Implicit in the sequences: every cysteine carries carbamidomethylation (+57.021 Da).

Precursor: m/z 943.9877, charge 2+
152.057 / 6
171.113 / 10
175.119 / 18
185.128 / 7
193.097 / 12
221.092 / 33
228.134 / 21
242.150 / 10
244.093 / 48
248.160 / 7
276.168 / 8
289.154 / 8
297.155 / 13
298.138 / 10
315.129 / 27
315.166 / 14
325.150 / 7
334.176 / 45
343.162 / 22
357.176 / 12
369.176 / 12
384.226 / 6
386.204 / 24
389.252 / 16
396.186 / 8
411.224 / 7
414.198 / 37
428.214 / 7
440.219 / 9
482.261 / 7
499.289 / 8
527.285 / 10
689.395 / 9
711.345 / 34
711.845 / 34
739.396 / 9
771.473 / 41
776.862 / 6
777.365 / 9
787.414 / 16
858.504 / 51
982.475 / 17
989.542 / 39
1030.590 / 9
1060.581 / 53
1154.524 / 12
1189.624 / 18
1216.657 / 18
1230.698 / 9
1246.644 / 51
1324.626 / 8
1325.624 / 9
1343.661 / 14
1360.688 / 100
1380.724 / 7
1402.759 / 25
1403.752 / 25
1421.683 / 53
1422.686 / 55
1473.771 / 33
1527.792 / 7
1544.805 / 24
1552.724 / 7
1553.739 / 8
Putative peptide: GDAVAINGEAMSPATILTR
Probability: 99%
Modified residues: none | Monoisotopic mass: 1885.9568 Da | Cleavages seen: 13 of 18 | Protein match: Argininosuccinate synthase (argG, Q5LWG3) | Location: 231-249 | Organism: Ruegeria pomeroyi | Measured neutral mass: 1885.961 Da | Order not shown by the fragments: G1-A3, P13-I16
Matched peaks: {"internal-AV": 171.113, "y1": 175.119, "internal-AI": 185.128, "internal-IN": 228.134, "internal-AVA": 242.150, "b3": 244.093, "y2": 276.168, "a4": 315.166, "b4-H2O": 325.150, "b4": 343.162, "internal-DAVA": 357.176, "a5": 386.204, "y3": 389.252, "b5-H2O": 396.186, "b5": 414.198, "a6": 499.289, "b6": 527.285, "y7": 771.473, "y8": 858.504, "y9": 989.542, "y10": 1060.581, "y11": 1189.624, "y12": 1246.644, "y13-NH3": 1343.661, "y13": 1360.688, "y14": 1473.771, "y15-NH3": 1527.792, "y15": 1544.805}

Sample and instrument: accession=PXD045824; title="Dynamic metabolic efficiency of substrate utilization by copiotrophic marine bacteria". The study's record names Alteromonas macleodii and Ruegeria pomeroyi DSS-3. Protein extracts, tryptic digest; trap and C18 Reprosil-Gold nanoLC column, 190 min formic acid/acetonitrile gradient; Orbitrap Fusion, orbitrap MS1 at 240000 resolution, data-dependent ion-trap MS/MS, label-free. The sample: strain: DSS-3; material: cells; medium: glucose + acetate. Enzymatic digestion was performed using trypsin. For these measurements the instrument was Orbitrap Fusion.